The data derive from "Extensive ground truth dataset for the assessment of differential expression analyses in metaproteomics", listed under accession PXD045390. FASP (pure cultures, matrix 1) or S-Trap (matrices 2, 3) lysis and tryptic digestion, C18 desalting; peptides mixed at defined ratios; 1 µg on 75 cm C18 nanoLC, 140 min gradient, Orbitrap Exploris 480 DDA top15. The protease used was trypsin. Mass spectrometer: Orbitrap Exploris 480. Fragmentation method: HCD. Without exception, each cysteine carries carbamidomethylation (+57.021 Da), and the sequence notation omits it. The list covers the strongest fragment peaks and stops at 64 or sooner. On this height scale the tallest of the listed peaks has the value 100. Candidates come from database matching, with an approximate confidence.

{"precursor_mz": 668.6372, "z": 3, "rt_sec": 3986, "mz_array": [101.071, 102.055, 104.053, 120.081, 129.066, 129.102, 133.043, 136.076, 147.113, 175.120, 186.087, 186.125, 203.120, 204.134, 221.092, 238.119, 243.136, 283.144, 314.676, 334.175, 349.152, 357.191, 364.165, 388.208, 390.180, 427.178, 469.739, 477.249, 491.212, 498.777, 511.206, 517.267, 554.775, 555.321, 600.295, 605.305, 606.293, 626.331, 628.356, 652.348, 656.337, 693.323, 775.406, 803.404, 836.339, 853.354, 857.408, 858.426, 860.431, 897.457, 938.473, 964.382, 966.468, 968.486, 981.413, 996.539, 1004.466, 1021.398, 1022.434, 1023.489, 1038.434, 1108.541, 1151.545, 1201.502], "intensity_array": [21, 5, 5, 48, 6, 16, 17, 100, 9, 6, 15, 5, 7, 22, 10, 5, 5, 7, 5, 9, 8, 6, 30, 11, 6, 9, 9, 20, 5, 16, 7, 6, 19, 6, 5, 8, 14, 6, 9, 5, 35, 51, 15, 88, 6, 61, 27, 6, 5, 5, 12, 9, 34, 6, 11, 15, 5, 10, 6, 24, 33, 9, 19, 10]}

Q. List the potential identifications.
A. AEREGLFYGQCSELCGK
Probability correct: 99%
Close rivals: -

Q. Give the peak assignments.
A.
101.071 → Q immonium
102.055 → E immonium
120.081 → F immonium
129.102 → y1-H2O
133.043 → C(cam) immonium
136.076 → Y immonium
147.113 → y1
186.087 → internal GQ
186.125 → y2-H2O
204.134 → y2
221.092 → internal YG
243.136 → internal EL
349.152 → internal YGQ
357.191 → b3
364.165 → y3
427.178 → y7^2+
477.249 → y4
491.212 → y8^2+
511.206 → y9-NH3^2+
606.293 → y5
656.337 → b6
693.323 → y6
775.406 → a7
803.404 → b7
853.354 → y7
938.473 → a8
964.382 → y8-NH3
966.468 → b8
981.413 → y8
1021.398 → y9-NH3
1023.489 → b9
1038.434 → y9
1151.545 → b10
1201.502 → y10

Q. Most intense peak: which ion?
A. The annotation at m/z 136.076 is Y immonium, which stands for the immonium ion of tyrosine.

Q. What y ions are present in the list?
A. y1, y2, y3, y4, y5, y6, y7, y8, y9 and y10.

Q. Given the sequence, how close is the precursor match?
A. The m/z should be 668.6365 in theory, so the error is +1.0 ppm.